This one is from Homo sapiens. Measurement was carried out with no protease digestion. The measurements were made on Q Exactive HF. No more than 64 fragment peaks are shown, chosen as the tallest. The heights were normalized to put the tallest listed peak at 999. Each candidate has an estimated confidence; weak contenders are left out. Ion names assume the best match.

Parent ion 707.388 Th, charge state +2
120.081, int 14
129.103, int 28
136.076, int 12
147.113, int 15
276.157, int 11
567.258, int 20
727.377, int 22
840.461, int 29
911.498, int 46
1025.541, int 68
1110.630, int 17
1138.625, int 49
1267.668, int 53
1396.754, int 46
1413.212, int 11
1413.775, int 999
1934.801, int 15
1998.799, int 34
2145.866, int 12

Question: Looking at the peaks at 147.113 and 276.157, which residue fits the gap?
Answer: The residue mass of glutamate (E) is 129.043, which matches the gap of 129.044.

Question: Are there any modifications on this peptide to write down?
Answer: None to report.

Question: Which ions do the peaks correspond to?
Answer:
- 147.113: y1
- 276.157: y2
- 727.377: b6
- 840.461: b7
- 911.498: b8
- 1025.541: b9
- 1138.625: b10
- 1267.668: b11
- 129.103: y1-H2O
- 1110.630: a10
- 1413.775: prec

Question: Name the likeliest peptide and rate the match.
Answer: RIAEQELANLEK
Assignment confidence: 99%